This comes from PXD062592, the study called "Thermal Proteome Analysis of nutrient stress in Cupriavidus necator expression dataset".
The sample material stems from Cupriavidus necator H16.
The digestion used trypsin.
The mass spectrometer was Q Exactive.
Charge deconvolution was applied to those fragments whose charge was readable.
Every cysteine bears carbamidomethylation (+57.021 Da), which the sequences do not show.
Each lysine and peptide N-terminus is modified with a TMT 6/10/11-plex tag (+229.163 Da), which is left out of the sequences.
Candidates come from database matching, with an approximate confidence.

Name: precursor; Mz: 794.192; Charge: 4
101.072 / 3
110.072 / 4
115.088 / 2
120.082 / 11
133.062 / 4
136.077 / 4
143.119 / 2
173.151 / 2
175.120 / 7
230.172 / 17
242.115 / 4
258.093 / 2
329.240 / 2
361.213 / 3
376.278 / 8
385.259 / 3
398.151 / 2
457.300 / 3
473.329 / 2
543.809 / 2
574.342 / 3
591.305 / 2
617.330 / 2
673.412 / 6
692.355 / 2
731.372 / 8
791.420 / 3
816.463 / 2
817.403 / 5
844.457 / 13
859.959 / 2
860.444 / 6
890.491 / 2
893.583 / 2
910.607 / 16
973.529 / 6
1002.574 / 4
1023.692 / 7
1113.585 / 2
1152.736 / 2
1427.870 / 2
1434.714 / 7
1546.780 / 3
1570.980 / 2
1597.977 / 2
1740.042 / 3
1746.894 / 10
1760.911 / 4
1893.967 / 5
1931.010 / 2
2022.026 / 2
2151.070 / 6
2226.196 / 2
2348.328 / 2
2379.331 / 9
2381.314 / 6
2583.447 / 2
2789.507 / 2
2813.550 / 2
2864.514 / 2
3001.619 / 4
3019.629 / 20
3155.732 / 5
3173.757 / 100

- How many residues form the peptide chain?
  The peptide is 25 residues long.

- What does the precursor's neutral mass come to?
  Neutral mass: 3172.739 Da; formula: (m/z − 1.00728) × 4.

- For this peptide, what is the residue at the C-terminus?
  R = arginine.

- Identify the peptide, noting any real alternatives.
  #1 MTETVVASRDDAAGLFQELPAKPLR (almost certain)

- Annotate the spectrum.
  175.120 is y1; 385.259 is y3; 910.607 is y6; 1023.692 is y7; 1152.736 is y8; 1427.870 is y10; 1597.977 is y12; 1740.042 is y14; 2583.447 is y22; 2813.550 is y24; 361.213 is b1; 591.305 is b3; 692.355 is b4; 791.420 is b5; 890.491 is b6; 1434.714 is b11; 817.403 is b14^2+; 1746.894 is b15; 1893.967 is b16; 2022.026 is b17; 2151.070 is b18; 2789.507 is b22; 893.583 is y6-NH3; 3173.757 is parent; 101.072 is Imm-Q; 120.082 is Imm-F; 230.172 is whole tag

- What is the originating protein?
  Phosphoribosylformylglycinamidine synthase (purL, Q0KBH8), residues 144 to 168.

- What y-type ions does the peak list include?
  y1, y3, y6, y7, y8, y10, y12, y14, y22 and y24.

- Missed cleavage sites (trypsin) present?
  No cut occurred after R9, so the count is 1.